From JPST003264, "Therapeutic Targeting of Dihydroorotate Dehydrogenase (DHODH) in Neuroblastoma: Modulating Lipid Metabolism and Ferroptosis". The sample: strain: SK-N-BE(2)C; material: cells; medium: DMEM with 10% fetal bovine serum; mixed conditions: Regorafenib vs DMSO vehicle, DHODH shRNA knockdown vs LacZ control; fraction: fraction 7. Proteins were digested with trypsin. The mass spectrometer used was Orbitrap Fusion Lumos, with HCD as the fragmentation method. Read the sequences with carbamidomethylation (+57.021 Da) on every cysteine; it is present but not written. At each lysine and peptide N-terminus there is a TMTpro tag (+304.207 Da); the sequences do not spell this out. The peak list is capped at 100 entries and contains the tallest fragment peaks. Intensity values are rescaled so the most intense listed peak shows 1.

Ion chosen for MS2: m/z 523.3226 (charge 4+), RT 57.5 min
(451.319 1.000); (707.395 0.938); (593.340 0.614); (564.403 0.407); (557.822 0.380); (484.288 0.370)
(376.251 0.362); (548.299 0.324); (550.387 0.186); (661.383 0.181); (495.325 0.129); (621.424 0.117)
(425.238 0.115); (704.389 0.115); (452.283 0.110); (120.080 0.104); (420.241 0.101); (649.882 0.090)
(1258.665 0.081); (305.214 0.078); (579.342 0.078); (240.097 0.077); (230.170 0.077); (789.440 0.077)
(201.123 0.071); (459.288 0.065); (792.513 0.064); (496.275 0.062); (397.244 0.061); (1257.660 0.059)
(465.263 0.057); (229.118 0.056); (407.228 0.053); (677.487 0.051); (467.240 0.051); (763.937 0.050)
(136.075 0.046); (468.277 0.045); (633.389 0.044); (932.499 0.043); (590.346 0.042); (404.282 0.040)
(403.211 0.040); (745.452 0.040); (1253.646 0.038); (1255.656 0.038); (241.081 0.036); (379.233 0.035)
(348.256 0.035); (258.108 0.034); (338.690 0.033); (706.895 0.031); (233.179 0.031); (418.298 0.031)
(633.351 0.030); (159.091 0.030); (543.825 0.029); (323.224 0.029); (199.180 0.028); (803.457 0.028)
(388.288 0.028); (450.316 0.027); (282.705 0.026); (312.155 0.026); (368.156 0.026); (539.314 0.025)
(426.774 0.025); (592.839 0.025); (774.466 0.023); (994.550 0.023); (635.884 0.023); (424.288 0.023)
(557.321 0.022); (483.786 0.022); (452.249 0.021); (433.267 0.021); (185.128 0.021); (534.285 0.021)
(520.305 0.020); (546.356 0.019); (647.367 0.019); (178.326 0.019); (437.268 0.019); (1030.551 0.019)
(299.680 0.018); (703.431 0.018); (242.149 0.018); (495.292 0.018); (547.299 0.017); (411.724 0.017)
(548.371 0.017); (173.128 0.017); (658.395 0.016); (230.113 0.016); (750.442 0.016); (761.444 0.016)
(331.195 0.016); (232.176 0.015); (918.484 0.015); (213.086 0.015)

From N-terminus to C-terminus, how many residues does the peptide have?
The peptide is 10 residues long.

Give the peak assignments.
451.319 y1; 564.403 y2; 282.705 y2^2; 677.487 y3; 792.513 y4; 420.241 b1; 426.774 b2^2; 484.288 b3^2; 557.822 b4^2; 593.340 b5^2; 649.882 b6^2; 707.395 b7^2; 763.937 b8^2; 185.128 int. AI; 201.123 int. ID-CO; 229.118 int. ID; 120.080 F immonium; 305.214 whole tag

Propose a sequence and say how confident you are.
1. DKDFAIDIIK, high, 99%

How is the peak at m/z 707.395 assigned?
The ion b7^2 accounts for m/z 707.395: the first 7 residues (DKDFAID), charge 2+.